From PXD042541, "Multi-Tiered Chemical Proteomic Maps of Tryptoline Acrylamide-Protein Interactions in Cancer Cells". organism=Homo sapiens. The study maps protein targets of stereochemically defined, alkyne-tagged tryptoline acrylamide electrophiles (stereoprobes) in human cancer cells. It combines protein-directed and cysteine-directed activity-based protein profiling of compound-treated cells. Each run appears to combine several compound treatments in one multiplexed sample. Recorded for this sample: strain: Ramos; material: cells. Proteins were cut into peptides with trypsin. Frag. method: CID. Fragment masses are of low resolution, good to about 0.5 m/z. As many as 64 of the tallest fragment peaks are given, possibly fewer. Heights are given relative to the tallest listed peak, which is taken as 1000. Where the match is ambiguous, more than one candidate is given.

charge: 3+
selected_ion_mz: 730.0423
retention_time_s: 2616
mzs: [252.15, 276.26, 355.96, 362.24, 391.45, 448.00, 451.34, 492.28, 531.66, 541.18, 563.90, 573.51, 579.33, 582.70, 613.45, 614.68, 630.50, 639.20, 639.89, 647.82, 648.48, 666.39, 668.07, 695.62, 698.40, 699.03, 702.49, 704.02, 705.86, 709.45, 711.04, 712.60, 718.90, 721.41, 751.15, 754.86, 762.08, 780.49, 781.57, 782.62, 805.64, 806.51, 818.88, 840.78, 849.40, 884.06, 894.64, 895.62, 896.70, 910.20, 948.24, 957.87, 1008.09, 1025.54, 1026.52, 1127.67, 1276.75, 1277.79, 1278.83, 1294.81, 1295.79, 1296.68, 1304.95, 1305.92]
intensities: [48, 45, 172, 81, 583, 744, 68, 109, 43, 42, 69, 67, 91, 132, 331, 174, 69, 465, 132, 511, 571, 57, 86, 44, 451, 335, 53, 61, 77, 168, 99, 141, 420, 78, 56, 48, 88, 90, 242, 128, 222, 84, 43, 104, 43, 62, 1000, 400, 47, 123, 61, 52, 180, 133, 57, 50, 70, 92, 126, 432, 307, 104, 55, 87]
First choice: (+304.21)-GPPGPALPATMNNSSSETR (prob. 99%)
PTMs: a TMTpro tag on the N-terminus
Chemical formula: C85[13C]7H151N25[15N]2O32S
Matched intensity: 54%
Backbone bonds with an ion: 13 of 18
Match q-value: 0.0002
Protein's organism: Homo sapiens
Neutral mass: 2187.105 Da
What each peak is: {"894.64": "b7", "448.00": "y8^2 or b7^2", "647.82": "y12^2 or b11^2", "639.20": "b11-18^2", "1294.81": "b11", "895.62": "b7 isotope", "613.45": "b4", "1295.79": "b11 isotope", "781.57": "b6", "805.64": "b14^2", "355.96": "b5^2", "1025.54": "y9", "582.70": "b10^2", "782.62": "b6 isotope", "492.28": "y4", "579.33": "y5", "780.49": "y7", "762.08": "b13^2", "362.24": "b1", "563.90": "y10^2", "573.51": "b10-18^2", "948.24": "b17-18^2", "1026.52": "y9 isotope", "666.39": "y6", "276.26": "y2", "695.62": "y13-18^2"}